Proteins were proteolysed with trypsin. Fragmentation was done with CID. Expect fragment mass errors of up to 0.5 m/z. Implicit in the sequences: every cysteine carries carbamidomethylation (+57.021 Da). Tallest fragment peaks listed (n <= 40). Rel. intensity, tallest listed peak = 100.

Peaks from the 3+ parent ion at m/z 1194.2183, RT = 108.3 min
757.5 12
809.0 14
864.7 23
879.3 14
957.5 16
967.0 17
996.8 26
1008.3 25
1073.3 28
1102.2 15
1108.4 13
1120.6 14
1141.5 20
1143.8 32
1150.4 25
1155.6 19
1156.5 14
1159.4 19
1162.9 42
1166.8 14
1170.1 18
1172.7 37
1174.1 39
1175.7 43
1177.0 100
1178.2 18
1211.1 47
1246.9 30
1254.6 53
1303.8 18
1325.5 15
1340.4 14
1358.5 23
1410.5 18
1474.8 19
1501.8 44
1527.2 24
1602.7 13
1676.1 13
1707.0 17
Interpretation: unknown
Measured neutral mass: 3579.633 Da